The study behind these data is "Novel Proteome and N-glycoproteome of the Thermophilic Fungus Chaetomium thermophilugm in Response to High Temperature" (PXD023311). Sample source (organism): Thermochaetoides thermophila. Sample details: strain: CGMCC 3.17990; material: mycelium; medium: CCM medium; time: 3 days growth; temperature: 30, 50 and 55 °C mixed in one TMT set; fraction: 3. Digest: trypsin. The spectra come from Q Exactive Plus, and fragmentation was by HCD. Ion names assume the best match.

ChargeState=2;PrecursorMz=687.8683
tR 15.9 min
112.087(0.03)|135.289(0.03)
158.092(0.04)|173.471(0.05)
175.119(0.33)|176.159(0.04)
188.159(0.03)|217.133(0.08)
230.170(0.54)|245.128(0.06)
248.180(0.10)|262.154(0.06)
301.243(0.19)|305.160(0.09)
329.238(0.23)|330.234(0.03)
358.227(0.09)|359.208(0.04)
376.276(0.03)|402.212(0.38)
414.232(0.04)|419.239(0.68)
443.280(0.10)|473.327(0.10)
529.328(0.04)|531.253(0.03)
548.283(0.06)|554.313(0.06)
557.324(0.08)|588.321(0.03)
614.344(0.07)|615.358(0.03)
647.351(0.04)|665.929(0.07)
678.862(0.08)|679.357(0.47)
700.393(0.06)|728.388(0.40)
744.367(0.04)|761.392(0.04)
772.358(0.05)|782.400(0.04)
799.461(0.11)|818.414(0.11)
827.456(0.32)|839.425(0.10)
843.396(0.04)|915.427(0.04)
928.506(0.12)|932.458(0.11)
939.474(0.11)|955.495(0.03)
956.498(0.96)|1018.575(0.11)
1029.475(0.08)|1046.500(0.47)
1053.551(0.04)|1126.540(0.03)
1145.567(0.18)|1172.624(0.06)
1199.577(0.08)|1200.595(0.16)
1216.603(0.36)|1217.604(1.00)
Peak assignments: 175.119 [y1 +R]; 419.239 [y3 +PF]; 548.283 [y4 +E]; 647.351 [y5 +V]; 761.392 [y6 +N]; 818.414 [y7 +G]; 932.458 [y8 +N]; 1046.500 [y9 +N]; 329.238 [b1 +[TMT6plex]-V]; 443.280 [b2 +N]; 557.324 [b3 +N]; 614.344 [b4 +G]; 728.388 [b5 +N]; 827.456 [b6 +V]; 956.498 [b7 +E]; 1053.551 [b8 +P]; 158.092 [y1-NH3]; 305.160 [y2-NH3]; 402.212 [y3-NH3]; 531.253 [y4-NH3]; 744.367 [y6-NH3]; 915.427 [y8-NH3]; 1029.475 [y9-NH3]; 939.474 [b7-NH3]; 301.243 [a1]; 529.328 [a3]; 700.393 [a5]; 799.461 [a6]; 928.506 [a7]; 678.862 [parent-H2O++]; 679.357 [parent-NH3++]; 217.133 [int PF-CO]; 245.128 [int PF]; 112.087 [immonium R-NH3]; 230.170 [intact tag]
Proposed sequence: [TMT6plex]-VNNGNVEPFR
Chance of being right: 99%
Close rivals: none
Modifications: a TMT 6/10/11-plex tag on the N-terminus; Calculated mass: 1373.7255 Da; Precursor mass error: -2.5 ppm; Share of listed intensity explained: 68%; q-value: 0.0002; Protein's organism: Chaetomium thermophilum; Observed mass: 1373.722 Da; Order taken from the database: none